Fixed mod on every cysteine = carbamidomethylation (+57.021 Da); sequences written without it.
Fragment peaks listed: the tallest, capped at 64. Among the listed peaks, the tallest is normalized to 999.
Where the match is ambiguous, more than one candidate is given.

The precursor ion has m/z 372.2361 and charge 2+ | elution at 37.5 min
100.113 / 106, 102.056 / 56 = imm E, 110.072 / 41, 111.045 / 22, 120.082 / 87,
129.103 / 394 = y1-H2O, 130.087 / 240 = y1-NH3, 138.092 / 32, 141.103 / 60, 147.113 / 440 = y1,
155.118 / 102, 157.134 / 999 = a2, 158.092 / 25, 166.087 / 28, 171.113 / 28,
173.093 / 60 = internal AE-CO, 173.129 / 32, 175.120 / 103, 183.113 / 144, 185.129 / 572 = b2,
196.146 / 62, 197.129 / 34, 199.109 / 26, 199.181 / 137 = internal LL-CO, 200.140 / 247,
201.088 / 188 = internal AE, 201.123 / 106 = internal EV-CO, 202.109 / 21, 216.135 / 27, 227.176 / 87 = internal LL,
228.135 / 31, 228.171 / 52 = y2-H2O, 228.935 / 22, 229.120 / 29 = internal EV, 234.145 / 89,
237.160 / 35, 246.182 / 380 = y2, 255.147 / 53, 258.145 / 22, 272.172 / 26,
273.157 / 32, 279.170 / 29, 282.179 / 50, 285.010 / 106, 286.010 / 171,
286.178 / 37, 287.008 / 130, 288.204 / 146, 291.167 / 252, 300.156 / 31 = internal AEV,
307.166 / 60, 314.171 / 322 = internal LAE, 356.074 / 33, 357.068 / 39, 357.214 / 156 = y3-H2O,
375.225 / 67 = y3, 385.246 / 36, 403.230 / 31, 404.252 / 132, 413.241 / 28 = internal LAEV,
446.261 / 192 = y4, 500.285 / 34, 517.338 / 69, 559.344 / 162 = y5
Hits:
#1 ALLAEVK, probability 0.99
Mods: none; Monoisotopic mass: 742.4589 Da; Matched intensity: 62%; Bond coverage: 5 of 6; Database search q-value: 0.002; Residues the ladder does not order: A1-L2

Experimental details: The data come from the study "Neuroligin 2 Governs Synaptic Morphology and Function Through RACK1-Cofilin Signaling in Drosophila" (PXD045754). Species: Drosophila melanogaster. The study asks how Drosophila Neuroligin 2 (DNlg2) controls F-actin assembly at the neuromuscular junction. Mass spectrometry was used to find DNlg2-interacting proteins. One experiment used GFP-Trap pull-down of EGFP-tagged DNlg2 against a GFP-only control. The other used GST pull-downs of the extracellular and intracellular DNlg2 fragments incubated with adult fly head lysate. Pull-down of protein complexes from Drosophila adult head lysates with GFP-Trap agarose or GST antibody plus Protein A/G agarose; trypsin digestion; LC-MS/MS on Q Exactive; searched against UniProt Drosophila proteins. Sample details: extract: affinity pull-down. Proteolysis: trypsin. MS instrument: Q Exactive | fragmentation: HCD.